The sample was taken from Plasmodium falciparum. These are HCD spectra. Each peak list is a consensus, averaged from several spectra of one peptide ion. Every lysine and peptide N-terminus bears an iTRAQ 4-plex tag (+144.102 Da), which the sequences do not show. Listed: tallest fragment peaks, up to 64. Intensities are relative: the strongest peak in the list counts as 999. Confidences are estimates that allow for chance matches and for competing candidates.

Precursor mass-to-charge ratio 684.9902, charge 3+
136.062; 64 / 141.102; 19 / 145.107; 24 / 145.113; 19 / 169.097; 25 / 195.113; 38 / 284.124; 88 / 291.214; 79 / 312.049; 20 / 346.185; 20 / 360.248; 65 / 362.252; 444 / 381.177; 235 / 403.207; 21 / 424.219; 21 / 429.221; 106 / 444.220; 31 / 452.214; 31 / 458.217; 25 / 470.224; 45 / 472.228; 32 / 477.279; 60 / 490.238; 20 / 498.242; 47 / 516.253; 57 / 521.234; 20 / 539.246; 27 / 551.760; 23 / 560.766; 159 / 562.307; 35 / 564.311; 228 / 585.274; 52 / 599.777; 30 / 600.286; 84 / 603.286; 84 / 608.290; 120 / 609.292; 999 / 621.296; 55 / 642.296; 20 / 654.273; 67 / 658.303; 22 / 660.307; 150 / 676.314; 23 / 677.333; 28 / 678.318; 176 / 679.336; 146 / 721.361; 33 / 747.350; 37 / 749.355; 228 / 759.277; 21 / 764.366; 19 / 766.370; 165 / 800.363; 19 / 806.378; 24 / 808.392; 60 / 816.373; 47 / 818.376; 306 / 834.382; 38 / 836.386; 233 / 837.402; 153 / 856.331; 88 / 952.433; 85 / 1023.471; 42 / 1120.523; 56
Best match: SNTSSGASPPADASDSDAK
Confidence in the match: 99%
Molecular formula: C76[13C]6H133N23[15N]2O36
Calculated mass: 2051.9487 Da
Backbone bonds with an ion: 15 of 18
Source protein: Merozoite surface protein 1 (MSP1, Q8I0U8)
Protein positions: 120-138
Residues whose order the peaks leave open: S1-N2, T3-S5
Assigned peaks:
141.102,internal PA-CO
145.107,intact tag
169.097,internal PA
195.113,internal PP
284.124,internal PAD
291.214,y1+
346.185,b2+
362.252,y2+
381.177,internal PPAD
429.221,b3-H2O+
452.214,internal PPADA
477.279,y3+
516.253,b4-H2O+
539.246,internal PPADAS
551.760,y10-H2O++
560.766,y10++
564.311,y4+
600.286,y11-H2O++
603.286,b5-H2O+
609.292,y11++
621.296,b5+
660.307,b6-H2O+
678.318,b6+
679.336,y5+
721.361,a7+
749.355,b7+
766.370,y6+
808.392,a8+
818.376,b8-H2O+
836.386,b8+
837.402,y7+
952.433,y8+
1023.471,y9+
1120.523,y10+